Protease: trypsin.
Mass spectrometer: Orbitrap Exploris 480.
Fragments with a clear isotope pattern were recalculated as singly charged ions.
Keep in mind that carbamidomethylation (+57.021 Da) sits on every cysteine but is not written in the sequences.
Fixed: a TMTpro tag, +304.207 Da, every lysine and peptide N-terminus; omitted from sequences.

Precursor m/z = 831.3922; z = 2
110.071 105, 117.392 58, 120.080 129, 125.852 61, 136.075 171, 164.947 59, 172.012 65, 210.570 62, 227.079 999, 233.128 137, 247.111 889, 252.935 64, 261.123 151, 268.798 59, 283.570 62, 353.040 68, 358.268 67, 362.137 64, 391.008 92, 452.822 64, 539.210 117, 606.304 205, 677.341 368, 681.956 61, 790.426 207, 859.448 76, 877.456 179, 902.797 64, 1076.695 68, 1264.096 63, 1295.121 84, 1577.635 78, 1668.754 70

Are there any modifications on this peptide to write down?
None.

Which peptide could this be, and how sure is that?
EGDAISPYYDPM, probability 99%

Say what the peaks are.
247.11 = y2 | 362.14 = y3 | 606.30 = b3 | 677.34 = b4 | 790.43 = b5 | 877.46 = b6 | 859.45 = b6-H2O | 233.13 = int. PY-CO | 261.12 = int. PY | 539.21 = int. PYYD | 136.08 = immonium Y

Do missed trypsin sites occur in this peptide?
No missed cleavages.

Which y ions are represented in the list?
y2 and y3.